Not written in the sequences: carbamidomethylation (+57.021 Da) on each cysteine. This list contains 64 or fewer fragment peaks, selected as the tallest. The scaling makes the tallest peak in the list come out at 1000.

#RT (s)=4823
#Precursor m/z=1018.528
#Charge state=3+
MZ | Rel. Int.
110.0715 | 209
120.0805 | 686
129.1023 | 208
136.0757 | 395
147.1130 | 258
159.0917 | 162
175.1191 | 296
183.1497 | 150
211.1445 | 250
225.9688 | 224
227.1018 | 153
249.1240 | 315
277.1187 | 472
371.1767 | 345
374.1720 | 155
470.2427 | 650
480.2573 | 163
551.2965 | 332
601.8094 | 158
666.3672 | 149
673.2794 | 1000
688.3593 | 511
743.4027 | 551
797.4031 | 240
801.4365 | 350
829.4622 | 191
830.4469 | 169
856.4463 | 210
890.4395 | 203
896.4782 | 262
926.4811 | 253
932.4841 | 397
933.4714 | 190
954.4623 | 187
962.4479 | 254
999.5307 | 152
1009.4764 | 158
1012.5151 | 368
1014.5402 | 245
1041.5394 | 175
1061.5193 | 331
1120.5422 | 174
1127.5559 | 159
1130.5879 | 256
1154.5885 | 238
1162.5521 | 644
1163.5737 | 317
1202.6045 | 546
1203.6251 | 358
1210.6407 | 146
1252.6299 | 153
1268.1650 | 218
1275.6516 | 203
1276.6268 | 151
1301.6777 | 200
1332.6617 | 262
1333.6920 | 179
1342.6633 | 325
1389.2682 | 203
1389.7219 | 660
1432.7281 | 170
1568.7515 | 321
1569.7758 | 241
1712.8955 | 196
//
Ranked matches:
  FELEDLNLRPDPEPLLTEMIHAAAYR	0.90
Molecular formula: C137H213N35O42S | Calculated monoisotopic mass: 3052.5328 Da | Matched intensity: 45% | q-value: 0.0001 | Measured neutral mass: 3052.562 Da | Stretches of unproven order: F1-E2, L6-R9, P10-D11, P12-E13, P14-L15, L16-T17, A23-Y25
Assignments:
110.0715  imm H
120.0805  imm F
136.0757  imm Y
175.1191  y1+
183.1497  internal PL-CO
211.1445  internal PL
227.1018  internal PE
249.1240  a2+
277.1187  b2+
374.1720  internal EMI
480.2573  y4+
551.2965  y5+
688.3593  y6+
743.4027  y13++
801.4365  y7+
856.4463  y15++
926.4811  y24+++
932.4841  y8+
1012.5151  prec-H2O+++
1061.5193  y9+
1130.5879  b9+
1210.6407  y21++
1268.1650  y22++
1275.6516  y11+
1332.6617  y23++
1342.6633  b11+
1568.7515  b13+

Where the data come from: This sample is of Scophthalmus maximus origin. Sample details: material: liver lipid droplets; time: 48 hours post-injection; treatment: PBS injection (control). Cleavage enzyme: trypsin. Instrument = Q Exactive HF; fragmentation = HCD.